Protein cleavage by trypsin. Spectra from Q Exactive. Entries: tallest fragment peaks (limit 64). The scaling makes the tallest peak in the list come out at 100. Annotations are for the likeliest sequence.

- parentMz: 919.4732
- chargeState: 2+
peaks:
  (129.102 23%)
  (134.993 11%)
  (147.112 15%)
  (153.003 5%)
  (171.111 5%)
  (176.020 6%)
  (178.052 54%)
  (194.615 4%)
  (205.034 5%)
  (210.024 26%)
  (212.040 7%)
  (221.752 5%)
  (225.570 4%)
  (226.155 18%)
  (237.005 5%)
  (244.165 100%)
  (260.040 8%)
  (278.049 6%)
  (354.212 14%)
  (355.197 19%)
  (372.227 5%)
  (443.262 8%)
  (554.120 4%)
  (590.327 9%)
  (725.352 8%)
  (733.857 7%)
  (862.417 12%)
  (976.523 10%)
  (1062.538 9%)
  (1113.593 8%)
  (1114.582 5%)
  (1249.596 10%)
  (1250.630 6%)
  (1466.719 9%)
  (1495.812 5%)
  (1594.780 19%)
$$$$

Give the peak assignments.
147.112 is y1 +K; 244.165 is y2 +P; 372.227 is y3 +Q; 443.262 is y4 +A; 590.327 is y5 +F; 976.523 is y8 +SLW; 1113.593 is y9 +H; 1250.630 is y10 +H; 171.111 is b2 +LG; 725.352 is b7; 862.417 is b8 +H; 1062.538 is b10 +SL; 1466.719 is b13 +WFA; 733.857 is b13 2+; 1594.780 is b14 +Q; 129.102 is y1-H2O; 226.155 is y2-H2O; 354.212 is y3-H2O; 355.197 is b4-H2O

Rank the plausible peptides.
LGTTQSHHSLWFAQPK
Match confidence: 99%

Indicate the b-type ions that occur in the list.
b2, b7, b8, b10, b13 and b14.

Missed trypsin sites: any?
No missed cleavages.

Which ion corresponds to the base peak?
m/z 244.165 is identified as y2, representing the last 2 residues (PK), charge 1+.

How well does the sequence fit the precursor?
Expected m/z 919.4708; deviation +2.6 ppm.